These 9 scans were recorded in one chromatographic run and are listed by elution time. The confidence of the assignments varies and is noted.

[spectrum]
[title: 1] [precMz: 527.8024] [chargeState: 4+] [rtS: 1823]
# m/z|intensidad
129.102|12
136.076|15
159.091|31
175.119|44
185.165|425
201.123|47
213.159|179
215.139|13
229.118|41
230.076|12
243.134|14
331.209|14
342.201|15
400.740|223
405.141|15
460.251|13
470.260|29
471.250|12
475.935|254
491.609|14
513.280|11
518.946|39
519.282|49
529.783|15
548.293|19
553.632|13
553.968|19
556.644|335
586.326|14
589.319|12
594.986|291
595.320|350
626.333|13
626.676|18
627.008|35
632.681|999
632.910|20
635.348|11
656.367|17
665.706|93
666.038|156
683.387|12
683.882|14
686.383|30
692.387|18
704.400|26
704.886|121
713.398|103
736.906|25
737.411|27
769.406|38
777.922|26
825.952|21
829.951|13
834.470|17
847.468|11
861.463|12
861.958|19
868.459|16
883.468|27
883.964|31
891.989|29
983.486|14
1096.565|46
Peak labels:
632.681 y17^3
185.165 a2
595.320 y16^3 M+1
556.644 y15^3
594.986 y16^3
475.935 y13^3
400.740 y7^2
213.159 b2
666.038 y18^3 M+1
704.886 y13-NH3^2
713.398 y13^2
665.706 y18^3
519.282 y14^3 M+1
201.123 int LD-CO
175.119 y1
229.118 int LD
518.946 y14^3
769.406 y14-NH3^2
883.964 y16-NH3^2 M+1
883.468 y16-NH3^2
704.400 y13-H2O^2
777.922 y14^2
825.952 y15-NH3^2
834.470 y15^2
342.201 int LDI
331.209 y3
243.134 int IE
215.139 int IE-CO
460.251 y4
Peptide call: LVLDIEPGSRLDAIREGVR [almost certain, 99%]
Mods: none; Formula: C91H158N28O29; Calculated mass: 2107.1750 Da; Precursor error: +2.6 ppm; Share of listed intensity explained: 86%; Observed mass: 2107.180 Da

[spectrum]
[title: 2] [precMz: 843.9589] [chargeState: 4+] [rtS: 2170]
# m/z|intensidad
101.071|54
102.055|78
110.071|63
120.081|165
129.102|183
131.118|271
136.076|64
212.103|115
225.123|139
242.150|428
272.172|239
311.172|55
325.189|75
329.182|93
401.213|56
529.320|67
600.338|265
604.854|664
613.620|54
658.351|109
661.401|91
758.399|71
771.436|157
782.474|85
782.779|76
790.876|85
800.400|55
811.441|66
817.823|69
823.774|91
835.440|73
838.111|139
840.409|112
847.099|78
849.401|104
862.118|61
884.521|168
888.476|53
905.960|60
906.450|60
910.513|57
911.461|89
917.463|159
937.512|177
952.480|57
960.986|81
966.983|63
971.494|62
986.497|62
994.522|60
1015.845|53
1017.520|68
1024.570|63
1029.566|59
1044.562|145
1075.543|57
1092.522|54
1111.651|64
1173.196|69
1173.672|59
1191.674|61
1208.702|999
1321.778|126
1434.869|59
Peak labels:
1208.702 y10
604.854 y10^2
242.150 b2
272.172 y2
884.521 y7
771.436 y6
1044.562 y29^3
225.123 b2-NH3
1321.778 y11
212.103 int PN
658.351 y5
329.182 b3
661.401 y11^2
102.055 Imm-E
325.189 int IPN
1017.520 b20-H2O^2
1111.651 y9
1191.674 y10-NH3
1434.869 y12
910.513 y25^3
401.213 y3
311.172 b3-H2O
101.071 Imm-Q
Peptide call: LQSAEDAQGQPLRVDGSSVIIPNILLEKEPR [highly likely, 90%]
Mods: none; Formula: C146H246N42O49; Calculated mass: 3371.8049 Da; Precursor error: +0.5 ppm; Share of listed intensity explained: 53%; Observed mass: 3371.806 Da

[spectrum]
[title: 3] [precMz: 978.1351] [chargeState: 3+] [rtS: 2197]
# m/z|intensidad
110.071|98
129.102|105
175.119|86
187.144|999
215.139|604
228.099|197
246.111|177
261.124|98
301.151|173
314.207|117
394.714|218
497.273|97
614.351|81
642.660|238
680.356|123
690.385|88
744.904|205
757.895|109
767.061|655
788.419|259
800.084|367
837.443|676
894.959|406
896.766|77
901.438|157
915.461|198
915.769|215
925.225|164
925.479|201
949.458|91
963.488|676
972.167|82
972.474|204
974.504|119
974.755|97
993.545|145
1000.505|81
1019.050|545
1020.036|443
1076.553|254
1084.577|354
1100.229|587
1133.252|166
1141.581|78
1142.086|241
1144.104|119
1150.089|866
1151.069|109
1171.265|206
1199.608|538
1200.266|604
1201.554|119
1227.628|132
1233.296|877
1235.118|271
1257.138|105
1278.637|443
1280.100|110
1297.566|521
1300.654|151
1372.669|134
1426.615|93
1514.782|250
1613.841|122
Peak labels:
1019.050 y17^2
1199.608 y20^2
1278.637 y22^2
1084.577 y18^2
1235.118 y21^2
1142.086 y19^2
972.474 parent-NH3^3
228.099 b3-H2O
246.111 b3
993.545 y8
1372.669 y24^2
314.207 y5-H2O^2
497.273 y8^2
175.119 y1
Peptide call: STGMSADDMPSEFRKALDAYNKTLQR [highly likely, 90%]
Mods: none; Formula: C123H198N36O43S2; Calculated mass: 2931.3855 Da; Precursor error: -0.7 ppm; Share of listed intensity explained: 21%; Observed mass: 2931.383 Da

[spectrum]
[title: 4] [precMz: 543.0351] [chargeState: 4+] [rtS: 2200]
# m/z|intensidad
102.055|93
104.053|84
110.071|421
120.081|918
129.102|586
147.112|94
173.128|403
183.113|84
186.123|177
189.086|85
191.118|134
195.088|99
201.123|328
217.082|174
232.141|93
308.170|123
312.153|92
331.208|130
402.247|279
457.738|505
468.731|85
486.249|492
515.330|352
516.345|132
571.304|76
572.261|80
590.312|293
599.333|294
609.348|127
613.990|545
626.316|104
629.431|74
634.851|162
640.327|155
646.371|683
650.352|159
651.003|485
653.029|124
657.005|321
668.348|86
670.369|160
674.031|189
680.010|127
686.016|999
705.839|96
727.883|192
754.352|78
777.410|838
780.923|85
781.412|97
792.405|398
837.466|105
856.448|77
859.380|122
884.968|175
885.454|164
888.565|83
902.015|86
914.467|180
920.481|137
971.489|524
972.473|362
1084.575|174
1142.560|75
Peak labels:
686.016 y20^3
777.410 y7
646.371 y6
613.990 y18^3
971.489 y9
457.738 y8^2
486.249 y9^2
110.071 Imm-H
173.128 a2
792.405 y15^2
515.330 y5
201.123 b2
657.005 y19^3
599.333 y11^2
590.312 y17^3
402.247 y4
727.883 y14^2
914.467 y8
186.123 int GK
884.968 y17^2
217.082 int SE
1084.575 y10
634.851 y12^2
670.369 y13^2
920.481 y18^2
331.208 y3
308.170 int LGH
195.088 int GH
102.055 Imm-E
232.141 y2
312.153 b3-H2O
189.086 int SE-CO
104.053 Imm-M
183.113 b2-H2O
856.448 y16^2
571.304 y16^3
Peptide call: LSEAGKEDAALLGHMMLAVGR [almost certain, 99%]
Mods: none; Formula: C92H157N27O29S2; Calculated mass: 2168.1082 Da; Precursor error: +1.4 ppm; Share of listed intensity explained: 67%; Observed mass: 2168.111 Da

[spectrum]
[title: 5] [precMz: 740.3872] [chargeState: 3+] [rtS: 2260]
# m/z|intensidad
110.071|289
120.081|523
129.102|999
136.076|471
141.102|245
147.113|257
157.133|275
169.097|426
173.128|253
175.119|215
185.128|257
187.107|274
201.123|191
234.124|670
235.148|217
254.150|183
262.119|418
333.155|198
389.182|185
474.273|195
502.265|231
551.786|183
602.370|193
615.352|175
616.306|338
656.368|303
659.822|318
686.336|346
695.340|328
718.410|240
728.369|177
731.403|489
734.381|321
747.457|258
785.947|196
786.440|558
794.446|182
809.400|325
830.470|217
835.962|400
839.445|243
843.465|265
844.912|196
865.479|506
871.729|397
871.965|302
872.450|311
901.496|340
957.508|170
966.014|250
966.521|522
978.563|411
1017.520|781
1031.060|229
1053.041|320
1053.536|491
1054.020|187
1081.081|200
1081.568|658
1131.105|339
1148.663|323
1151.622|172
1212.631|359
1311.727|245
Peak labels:
129.102 y1-H2O
731.403 y7
686.336 b13-H2O^2
616.306 b11^2
695.340 b13^2
809.400 b15^2
734.381 parent-H2O^3
659.822 b12^2
110.071 Imm-H
843.465 y16^2
147.113 y1
830.470 y8
844.912 b16^2
785.947 y15^2
201.123 y2-NH3
551.786 b10^2
Peptide call: [Gln->pyro-Glu]-QIDGHDIRAIESAVEAAKNAK [almost certain, 99%]
Mods: cyclisation to pyroglutamate on the N-terminus; Formula: C94H155N29O33; Calculated mass: 2218.1342 Da; Precursor error: +2.5 ppm; Share of listed intensity explained: 25%; Observed mass: 2218.140 Da

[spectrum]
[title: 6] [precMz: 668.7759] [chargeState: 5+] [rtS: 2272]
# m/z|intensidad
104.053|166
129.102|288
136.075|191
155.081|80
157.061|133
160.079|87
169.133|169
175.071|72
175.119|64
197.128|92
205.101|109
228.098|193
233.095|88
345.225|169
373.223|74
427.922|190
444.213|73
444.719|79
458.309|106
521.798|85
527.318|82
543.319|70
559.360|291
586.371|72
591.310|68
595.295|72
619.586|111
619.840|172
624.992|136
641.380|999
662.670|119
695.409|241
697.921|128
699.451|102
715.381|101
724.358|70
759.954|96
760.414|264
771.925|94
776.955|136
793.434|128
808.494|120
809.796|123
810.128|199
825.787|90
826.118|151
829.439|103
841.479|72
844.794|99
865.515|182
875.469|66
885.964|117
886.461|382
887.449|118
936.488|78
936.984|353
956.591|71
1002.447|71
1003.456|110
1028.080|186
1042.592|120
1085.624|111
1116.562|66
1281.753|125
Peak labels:
559.360 y5
760.414 y21^3
695.409 b7
865.515 b9
345.225 y3
826.118 y23^3 M+1
793.434 y22^3
808.494 b8
1042.592 y10
458.309 y4
844.794 y24^3
825.787 y23^3
521.798 y10^2
527.318 b5
175.119 y1
Peptide call: GLIKDPALGPVSANFLFRDSAKPGDTITLGIR [highly likely, 90%]
Mods: none; Formula: C151H247N41O44; Calculated mass: 3338.8351 Da; Precursor error: +2.4 ppm; Share of listed intensity explained: 24%; Observed mass: 3338.843 Da
Likely also present: SSAPFKPLYESALPVEEKLNIIAR, charge 4, m/z 668.87; its peaks: b2 175.071, y5 586.371, y6 699.451, b7 715.381, y8 956.591, y11 1281.753

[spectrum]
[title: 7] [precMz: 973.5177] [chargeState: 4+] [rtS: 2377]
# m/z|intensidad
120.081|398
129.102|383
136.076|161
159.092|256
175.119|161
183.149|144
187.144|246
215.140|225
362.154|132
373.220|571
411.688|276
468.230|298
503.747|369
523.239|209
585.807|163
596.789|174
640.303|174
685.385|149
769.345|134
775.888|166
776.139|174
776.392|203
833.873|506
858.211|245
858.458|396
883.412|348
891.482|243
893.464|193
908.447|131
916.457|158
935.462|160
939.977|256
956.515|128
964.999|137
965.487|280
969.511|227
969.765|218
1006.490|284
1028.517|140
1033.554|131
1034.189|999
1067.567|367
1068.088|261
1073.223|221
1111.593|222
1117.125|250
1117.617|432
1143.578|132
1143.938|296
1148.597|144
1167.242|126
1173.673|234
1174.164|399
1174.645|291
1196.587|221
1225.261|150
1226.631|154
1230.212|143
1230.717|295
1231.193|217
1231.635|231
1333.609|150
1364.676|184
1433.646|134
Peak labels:
1117.617 y20^2 M+1
1174.164 y21^2 M+1
120.081 Imm-F
1067.567 y19^2
1230.717 y22^2 M+1
1117.125 y20^2
187.144 a2
1173.673 y21^2
215.140 b2
893.464 b8-H2O
175.119 y1
136.076 Imm-Y
1333.609 b12
1230.212 y22^2
Peptide call: TIFTPHVDCGDFVIIVNADKVVLTGNKENAKIYTR [about even, 60%]
Observed mass: 3890.042 Da

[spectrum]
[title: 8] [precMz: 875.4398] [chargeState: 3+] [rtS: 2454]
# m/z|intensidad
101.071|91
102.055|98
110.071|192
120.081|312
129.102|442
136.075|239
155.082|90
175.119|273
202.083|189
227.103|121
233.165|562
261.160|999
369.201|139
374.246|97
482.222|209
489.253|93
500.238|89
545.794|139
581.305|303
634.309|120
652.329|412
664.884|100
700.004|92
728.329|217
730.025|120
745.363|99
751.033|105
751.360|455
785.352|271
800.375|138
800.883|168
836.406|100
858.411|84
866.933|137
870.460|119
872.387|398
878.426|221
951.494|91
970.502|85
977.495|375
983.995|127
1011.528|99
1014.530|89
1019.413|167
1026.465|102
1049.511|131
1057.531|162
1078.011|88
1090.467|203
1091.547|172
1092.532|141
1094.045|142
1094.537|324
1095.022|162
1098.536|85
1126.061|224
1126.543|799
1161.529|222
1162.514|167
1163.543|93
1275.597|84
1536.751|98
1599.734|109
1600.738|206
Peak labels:
261.160 b2
233.165 a2
872.387 y8
120.081 Imm-F
175.119 y1
785.352 y7
728.329 y6
482.222 int PGPTE
1600.738 y15 M+1
1090.467 y10
110.071 Imm-H
800.883 y15^2 M+1
1019.413 y9
369.201 y3
800.375 y15^2
1599.734 y15
1026.465 y10-CH4SO
102.055 Imm-E
374.246 b3
500.238 y4
Peptide call: LFIPGPTEVAPEVLAAM[Oxidation]SGPMMGHR [highly likely, 90%]
Mods: oxidation on M17; Formula: C116H186N30O33S3; Calculated mass: 2623.2961 Da; Precursor error: +0.6 ppm; Share of listed intensity explained: 39%; Observed mass: 2623.298 Da

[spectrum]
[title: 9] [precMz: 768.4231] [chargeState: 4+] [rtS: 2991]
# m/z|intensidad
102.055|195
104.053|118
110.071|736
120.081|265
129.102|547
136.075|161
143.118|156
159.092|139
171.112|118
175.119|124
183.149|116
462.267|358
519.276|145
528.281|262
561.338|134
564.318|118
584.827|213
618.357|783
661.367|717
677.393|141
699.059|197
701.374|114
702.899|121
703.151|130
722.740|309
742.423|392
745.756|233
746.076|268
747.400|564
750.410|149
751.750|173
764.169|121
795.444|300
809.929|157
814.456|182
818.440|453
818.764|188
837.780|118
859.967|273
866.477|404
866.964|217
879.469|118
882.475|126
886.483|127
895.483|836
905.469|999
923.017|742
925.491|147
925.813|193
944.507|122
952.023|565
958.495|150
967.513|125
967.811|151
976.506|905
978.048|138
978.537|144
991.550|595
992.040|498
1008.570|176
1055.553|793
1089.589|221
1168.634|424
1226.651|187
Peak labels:
905.469 y9
976.506 y10
895.483 y17^2
1055.553 b9
618.357 y6
923.017 b16^2
110.071 Imm-H
661.367 b17^3
991.550 b17^2
952.023 y18^2
747.400 y7
818.440 y8
1168.634 b10
866.477 b15^2
742.423 b6
462.267 y4
722.740 b19^3
795.444 y15^2
859.967 y16^2
120.081 Imm-F
528.281 b9^2
1089.589 y11
584.827 b10^2
699.059 b18^3
102.055 Imm-E
1226.651 y12
1008.570 y19^2
751.750 b20^3
809.929 b14^2
958.495 y10-H2O
519.276 b9-H2O^2
561.338 y5
703.151 y26^4 M+1
886.483 y17-H2O^2
175.119 y1
764.169 parent-NH3^4
702.899 y26^4
Peptide call: FDLRPIPSEIIAEHLLHIASAEGVSLSR [almost certain, 99%]
Mods: none; Formula: C138H224N38O41; Calculated mass: 3069.6611 Da; Precursor error: +0.7 ppm; Share of listed intensity explained: 75%; Observed mass: 3069.663 Da

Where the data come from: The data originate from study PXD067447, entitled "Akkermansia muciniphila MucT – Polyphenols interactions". The biological source of the sample is Akkermansia muciniphila ATCC BAA-835. Experimental condition: strain: MucT (ATCC BAA-835); material: cells; medium: basal medium; treatment: vehicle control; time: 21 h. Digestion of the proteins employed trypsin. Instrument = Orbitrap Exploris 480; fragmentation = HCD.